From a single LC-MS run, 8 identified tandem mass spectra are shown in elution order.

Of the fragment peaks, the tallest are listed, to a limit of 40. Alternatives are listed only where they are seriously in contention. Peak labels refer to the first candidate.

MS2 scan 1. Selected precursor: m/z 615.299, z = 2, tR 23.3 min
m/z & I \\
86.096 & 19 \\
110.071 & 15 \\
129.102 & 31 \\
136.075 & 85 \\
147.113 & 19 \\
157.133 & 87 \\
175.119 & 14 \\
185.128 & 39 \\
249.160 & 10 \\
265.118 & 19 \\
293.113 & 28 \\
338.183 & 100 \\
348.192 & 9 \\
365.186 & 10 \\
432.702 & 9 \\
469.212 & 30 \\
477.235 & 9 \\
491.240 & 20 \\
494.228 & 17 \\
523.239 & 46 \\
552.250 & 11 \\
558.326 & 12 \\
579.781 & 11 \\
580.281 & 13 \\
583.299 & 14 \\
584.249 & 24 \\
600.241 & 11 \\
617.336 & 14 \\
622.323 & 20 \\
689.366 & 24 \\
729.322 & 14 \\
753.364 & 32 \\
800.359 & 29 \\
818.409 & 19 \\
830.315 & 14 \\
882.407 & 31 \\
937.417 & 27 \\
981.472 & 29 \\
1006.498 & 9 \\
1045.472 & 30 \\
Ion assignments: 86.096 immonium L/I | 129.102 y1-H2O | 136.075 immonium Y | 147.113 y1 | 157.133 a2 | 185.128 b2 | 265.118 int YE-CO | 293.113 int YE | 348.192 b3 | 365.186 y3 | 432.702 y7-H2O²⁺ | 477.235 b4 | 491.240 y8-CH4SO²⁺ | 494.228 y4 | 523.239 y8²⁺ | 552.250 int YEMK | 558.326 y5-CH4SO | 579.781 y9²⁺ | 580.281 y9²⁺ M+1 | 583.299 prec-CH4SO²⁺ | 622.323 y5 | 689.366 y6-CH4SO | 753.364 y6 | 818.409 y7-CH4SO | 882.407 y7 | 981.472 y8-CH4SO | 1045.472 y8
Top candidate: ALYEMKEM[Oxidation]AK
ID confidence: almost certain
Runners-up: n/a
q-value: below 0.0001
Residues whose order the peaks leave open: M8-A9

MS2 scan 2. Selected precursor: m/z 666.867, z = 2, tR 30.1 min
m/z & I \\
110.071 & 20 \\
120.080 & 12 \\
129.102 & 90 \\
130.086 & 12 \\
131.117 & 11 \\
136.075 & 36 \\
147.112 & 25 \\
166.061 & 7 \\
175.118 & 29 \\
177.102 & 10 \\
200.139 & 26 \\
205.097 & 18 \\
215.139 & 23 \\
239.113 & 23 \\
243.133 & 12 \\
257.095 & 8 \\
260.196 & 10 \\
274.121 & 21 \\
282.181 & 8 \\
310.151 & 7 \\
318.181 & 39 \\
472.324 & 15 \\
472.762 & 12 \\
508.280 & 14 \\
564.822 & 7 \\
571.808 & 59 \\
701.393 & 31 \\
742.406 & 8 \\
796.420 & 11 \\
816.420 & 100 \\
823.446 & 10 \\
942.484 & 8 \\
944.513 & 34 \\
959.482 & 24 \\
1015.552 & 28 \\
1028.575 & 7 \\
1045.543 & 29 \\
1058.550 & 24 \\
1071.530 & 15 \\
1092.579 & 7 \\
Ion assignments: 120.080 immonium F | 175.118 y1 | 177.102 a2 | 200.139 int AK | 205.097 b2 | 318.181 b3 | 472.324 y4 | 472.762 y9²⁺ | 508.280 y10²⁺ | 564.822 y11²⁺ | 701.393 y7 | 816.420 y8 | 944.513 y9 | 1015.552 y10
Top candidate: GFIAKDGGDVVVR
ID confidence: almost certain
Runners-up: n/a
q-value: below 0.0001
From protein: Beta sliding clamp (dnaN, A0A2D3N9J5)
Residues: 207-219
Residues whose order the peaks leave open: G1-F2, G7-D9

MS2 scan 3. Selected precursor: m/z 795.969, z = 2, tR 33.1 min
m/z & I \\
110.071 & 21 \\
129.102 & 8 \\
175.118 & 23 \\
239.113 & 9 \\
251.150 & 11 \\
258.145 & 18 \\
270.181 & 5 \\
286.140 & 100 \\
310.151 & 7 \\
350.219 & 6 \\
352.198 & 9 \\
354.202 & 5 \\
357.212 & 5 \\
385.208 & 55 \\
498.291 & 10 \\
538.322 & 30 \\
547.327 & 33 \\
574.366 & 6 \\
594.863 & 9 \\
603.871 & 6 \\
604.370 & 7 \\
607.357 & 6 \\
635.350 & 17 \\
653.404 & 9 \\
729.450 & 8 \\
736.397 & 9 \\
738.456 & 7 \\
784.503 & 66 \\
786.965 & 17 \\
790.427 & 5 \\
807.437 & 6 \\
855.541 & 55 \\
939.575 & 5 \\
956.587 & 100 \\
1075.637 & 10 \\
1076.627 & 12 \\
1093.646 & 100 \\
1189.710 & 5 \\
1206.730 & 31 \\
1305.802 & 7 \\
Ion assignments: 110.071 immonium H | 175.118 y1 | 239.113 int HT | 251.150 int IH | 258.145 a3 | 270.181 int GIV | 286.140 b3 | 310.151 int HTA | 350.219 int VIH | 352.198 int IHT | 357.212 a4 | 385.208 b4 | 498.291 b5 | 538.322 y10-H2O²⁺ | 547.327 y10²⁺ | 574.366 y5 | 594.863 y11-H2O²⁺ | 603.871 y11²⁺ | 604.370 y11²⁺ M+1 | 607.357 a6 | 635.350 b6 | 653.404 y12²⁺ | 729.450 y14-H2O²⁺ | 736.397 b7 | 738.456 y14²⁺ | 784.503 y7 | 786.965 prec-H2O²⁺ | 807.437 b8 | 855.541 y8 | 956.587 y9 | 1075.637 y10-H2O | 1076.627 y10-NH3 | 1093.646 y10 | 1189.710 y11-NH3 | 1206.730 y11 | 1305.802 y12
Top candidate: DGIVIHTAPISALKR
ID confidence: almost certain
Runners-up: n/a
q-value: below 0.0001
From protein: Translation initiation factor IF-2 (infB, A0A2D3LIT6)
Residues: 907-921
Residues whose order the peaks leave open: G2-I3, P9-I10, S11-K14

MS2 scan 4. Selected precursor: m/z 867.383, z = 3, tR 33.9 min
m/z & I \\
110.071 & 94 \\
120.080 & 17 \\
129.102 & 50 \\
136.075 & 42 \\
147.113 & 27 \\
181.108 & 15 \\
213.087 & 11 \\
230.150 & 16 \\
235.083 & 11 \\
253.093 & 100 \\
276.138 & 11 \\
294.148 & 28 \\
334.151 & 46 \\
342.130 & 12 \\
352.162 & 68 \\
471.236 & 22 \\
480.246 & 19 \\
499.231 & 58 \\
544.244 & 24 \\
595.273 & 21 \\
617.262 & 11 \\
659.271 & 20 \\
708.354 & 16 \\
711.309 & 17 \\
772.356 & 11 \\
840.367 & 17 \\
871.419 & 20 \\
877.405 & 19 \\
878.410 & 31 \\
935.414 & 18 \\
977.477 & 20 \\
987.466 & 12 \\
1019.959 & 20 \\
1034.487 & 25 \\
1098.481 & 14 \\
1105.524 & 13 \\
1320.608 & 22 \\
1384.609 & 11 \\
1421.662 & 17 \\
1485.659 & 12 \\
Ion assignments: 110.071 immonium H | 120.080 immonium F | 129.102 y1-H2O | 136.075 immonium Y | 147.113 y1 | 213.087 int PD | 230.150 y2-CH4SO | 235.083 b2-H2O | 253.093 b2 | 276.138 y2-H2O | 294.148 y2 | 334.151 b3-H2O | 342.130 int PDE | 352.162 b3 | 471.236 a4 | 480.246 y4-CH4SO | 499.231 b4 | 544.244 y4 | 595.273 y5-CH4SO | 617.262 int PDEM[Oxidation]K | 659.271 y5 | 708.354 y6-CH4SO | 711.309 b6 | 772.356 y6 | 871.419 y7-CH4SO | 935.414 y7 | 1034.487 y8-CH4SO | 1098.481 y8 | 1105.524 y9-CH4SO | 1320.608 y11-CH4SO | 1384.609 y11 | 1421.662 y12-CH4SO | 1485.659 y12
Top candidate: HDVFPDEM[Oxidation]KTSQAYYIDSYM[Oxidation]K
ID confidence: almost certain
Runners-up: n/a
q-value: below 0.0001
Residues whose order the peaks leave open: H1-D2, P5-D6, E7-K9, S11-A13, S18-Y19

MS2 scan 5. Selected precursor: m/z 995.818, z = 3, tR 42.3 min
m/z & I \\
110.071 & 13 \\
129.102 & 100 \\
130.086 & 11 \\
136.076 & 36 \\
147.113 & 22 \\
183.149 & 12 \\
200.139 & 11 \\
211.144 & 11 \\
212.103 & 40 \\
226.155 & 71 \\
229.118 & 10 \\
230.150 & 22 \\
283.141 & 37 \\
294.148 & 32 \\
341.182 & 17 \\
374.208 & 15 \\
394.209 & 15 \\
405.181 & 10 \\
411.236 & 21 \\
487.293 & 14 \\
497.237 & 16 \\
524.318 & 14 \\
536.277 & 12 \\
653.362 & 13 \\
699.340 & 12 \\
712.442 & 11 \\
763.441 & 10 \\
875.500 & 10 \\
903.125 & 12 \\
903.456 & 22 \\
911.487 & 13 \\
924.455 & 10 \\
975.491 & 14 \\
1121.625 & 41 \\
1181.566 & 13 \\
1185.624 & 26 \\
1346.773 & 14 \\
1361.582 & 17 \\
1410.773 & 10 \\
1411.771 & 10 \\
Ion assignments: 129.102 y1-H2O | 130.086 y1-NH3 | 136.076 immonium Y | 147.113 y1 | 212.103 y3²⁺ | 230.150 y2-CH4SO | 283.141 int PNA | 294.148 y2 | 374.208 int PIY | 405.181 y3-H2O | 411.236 int PNAK | 487.293 int PIYL | 497.237 b5 | 524.318 int PNAKI | 536.277 y4 | 653.362 int PNAKIE | 699.340 y5 | 712.442 int PKPIYL | 763.441 int PIYLYL | 911.487 y7-CH4SO | 924.455 y23³⁺ | 975.491 y7 | 1121.625 y9-CH4SO | 1185.624 y9 | 1346.773 y11-CH4SO | 1410.773 y11 | 1411.771 y11 M+1
Top candidate: VDPNAKIEYDEDGEPKPIYLYLEM[Oxidation]K
ID confidence: highly likely
Runners-up: n/a
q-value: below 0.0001
Residues whose order the peaks leave open: V1-D2, P3-A5, K6-E14, P15-K16, P17-I18, Y19-L20

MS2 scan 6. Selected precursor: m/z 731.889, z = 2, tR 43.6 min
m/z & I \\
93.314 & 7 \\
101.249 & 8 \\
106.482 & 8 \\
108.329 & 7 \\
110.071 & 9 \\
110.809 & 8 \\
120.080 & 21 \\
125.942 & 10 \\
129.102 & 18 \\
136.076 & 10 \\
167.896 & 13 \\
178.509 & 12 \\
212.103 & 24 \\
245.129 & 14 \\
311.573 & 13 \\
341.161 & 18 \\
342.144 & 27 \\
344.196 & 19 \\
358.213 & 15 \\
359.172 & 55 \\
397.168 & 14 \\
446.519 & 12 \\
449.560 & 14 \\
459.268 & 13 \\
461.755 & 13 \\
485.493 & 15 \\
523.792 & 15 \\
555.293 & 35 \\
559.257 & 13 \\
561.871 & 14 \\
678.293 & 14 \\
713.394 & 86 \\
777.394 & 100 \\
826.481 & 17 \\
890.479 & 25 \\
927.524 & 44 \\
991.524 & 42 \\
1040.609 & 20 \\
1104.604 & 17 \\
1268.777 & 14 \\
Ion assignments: 120.080 immonium F | 212.103 b2 | 245.129 int PF | 341.161 b3-H2O | 342.144 b3-NH3 | 358.213 int PFL | 359.172 b3 | 555.293 b5-H2O | 713.394 y7-CH4SO | 777.394 y7 | 826.481 y8-CH4SO | 890.479 y8 | 927.524 y9-CH4SO | 991.524 y9 | 1040.609 y10-CH4SO | 1104.604 y10
Top candidate: NPFLTIPTSVM[Oxidation]AR
ID confidence: highly likely
Runners-up: n/a
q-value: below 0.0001
Residues whose order the peaks leave open: N1-P2, P7-R13

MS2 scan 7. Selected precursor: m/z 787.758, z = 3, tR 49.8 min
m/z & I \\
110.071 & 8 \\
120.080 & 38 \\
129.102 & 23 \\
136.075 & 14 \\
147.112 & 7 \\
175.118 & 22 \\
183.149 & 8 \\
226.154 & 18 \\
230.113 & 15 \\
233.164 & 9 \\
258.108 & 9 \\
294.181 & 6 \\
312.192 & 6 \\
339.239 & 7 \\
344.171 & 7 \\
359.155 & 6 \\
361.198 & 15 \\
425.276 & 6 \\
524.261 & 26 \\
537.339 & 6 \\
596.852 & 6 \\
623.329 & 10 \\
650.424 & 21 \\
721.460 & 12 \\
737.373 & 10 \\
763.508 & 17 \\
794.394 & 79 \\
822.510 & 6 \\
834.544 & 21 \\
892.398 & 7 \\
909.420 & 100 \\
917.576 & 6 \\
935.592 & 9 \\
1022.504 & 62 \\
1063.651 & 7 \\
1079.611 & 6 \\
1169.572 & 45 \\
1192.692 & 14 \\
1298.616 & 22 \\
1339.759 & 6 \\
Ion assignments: 120.080 immonium F | 136.075 immonium Y | 175.118 y1 | 183.149 a2 | 226.154 int PK | 230.113 int TQ | 258.108 int QE | 294.181 int PTL-H2O | 312.192 int PTL | 339.239 b3 | 344.171 y2-NH3 | 359.155 int TQE | 361.198 y2 | 425.276 int PTLL | 524.261 y3 | 537.339 b5 | 596.852 b11²⁺ | 623.329 y4 | 650.424 b6 | 737.373 y5 | 763.508 b7 | 794.394 y6 | 834.544 b8 | 892.398 y7-NH3 | 909.420 y7 | 917.576 b9-H2O | 935.592 b9 | 1022.504 y8 | 1063.651 b10 | 1169.572 y9 | 1192.692 b11 | 1298.616 y10 | 1339.759 b12
Top candidate: LPKPTLLATQEFLDGNVYWR
ID confidence: almost certain
Runners-up: n/a
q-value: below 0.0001
Residues whose order the peaks leave open: L1-K3, P4-T5

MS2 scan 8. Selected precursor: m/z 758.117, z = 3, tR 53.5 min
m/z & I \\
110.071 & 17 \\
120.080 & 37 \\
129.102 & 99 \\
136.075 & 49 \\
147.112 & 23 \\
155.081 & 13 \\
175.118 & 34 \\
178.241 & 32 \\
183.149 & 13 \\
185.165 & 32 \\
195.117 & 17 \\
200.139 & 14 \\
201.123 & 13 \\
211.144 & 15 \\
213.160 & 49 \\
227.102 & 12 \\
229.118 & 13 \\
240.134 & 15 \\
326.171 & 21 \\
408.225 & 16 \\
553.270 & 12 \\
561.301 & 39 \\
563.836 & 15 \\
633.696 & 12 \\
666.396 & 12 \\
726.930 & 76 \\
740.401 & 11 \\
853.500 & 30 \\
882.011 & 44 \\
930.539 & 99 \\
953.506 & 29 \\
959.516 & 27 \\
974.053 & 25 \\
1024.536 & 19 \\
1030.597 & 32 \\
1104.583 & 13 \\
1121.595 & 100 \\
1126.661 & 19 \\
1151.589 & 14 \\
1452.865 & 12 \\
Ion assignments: 175.118 y1 | 185.165 a2 | 213.160 b2 | 408.225 int PGPGV | 726.930 y13²⁺ | 853.500 y16²⁺ | 882.011 y17²⁺ | 930.539 y18²⁺ | 974.053 y19²⁺ | 1030.597 y20²⁺
Top candidate: IVLSPGPGVPSEAGLLLEVIRR
ID confidence: highly likely
Runners-up: n/a
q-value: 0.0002
Residues whose order the peaks leave open: I1-V2, P7-V9, P10-R21

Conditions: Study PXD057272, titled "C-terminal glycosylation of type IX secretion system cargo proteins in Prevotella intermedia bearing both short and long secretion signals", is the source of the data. Taxon: Prevotella intermedia ATCC 25611 = DSM 20706. The sample: strain: ATCC 25611; medium: brain-heart infusion and tryptic soy broth with hemin, vitamin K and cysteine; time: 24 h growth. Proteolysis was carried out with trypsin. The experiment used Orbitrap Fusion Lumos as its mass spectrometer.